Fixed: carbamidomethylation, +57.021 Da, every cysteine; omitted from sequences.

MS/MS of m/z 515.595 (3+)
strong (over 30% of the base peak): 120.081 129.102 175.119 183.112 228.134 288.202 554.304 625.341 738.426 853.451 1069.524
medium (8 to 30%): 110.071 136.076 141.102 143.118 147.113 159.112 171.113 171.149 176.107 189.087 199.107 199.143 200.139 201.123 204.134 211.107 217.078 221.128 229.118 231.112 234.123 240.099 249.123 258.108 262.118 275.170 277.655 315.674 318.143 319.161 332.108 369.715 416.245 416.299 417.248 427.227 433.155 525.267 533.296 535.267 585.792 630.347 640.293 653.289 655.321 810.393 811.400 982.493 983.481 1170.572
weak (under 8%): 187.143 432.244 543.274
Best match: LNFTSEDLAHQ[Deamidated]IR - 0.99
Chemical formula: C67H105N19O23
Matched intensity: 64%
Order not fixed by the main ion series: L1-N2
Annotated peaks:
mz,ion
110.071,imm(H)
120.081,imm(F)
175.119,y1
189.087,int. TS
200.139,a2
201.123,int. DL-CO
211.107,b2-NH3
221.128,int. FT-CO
228.134,b2
229.118,int. DL
231.112,int. FT-H2O
234.123,int. NF-CO
249.123,int. FT
262.118,int. NF
277.655,y4++
288.202,y2
332.108,int. SED
369.715,y6++
417.248,y3
427.227,y7++
433.155,int. TSED
535.267,y9++
554.304,y4
585.792,y10++
625.341,y5
738.426,y6
853.451,y7
982.493,y8
1069.524,y9
1170.572,y10

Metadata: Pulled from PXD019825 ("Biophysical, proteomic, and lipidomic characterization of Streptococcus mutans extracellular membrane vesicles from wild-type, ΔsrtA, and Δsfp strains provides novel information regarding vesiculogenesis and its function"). The sample was sourced from Streptococcus mutans serotype C. Sample conditions: material: cytoplasmic membrane; medium: Terleckyj defined medium; genotype: srtA deletion. Proteolysis was carried out with trypsin. What were the spectra measured on? Q Exactive HF.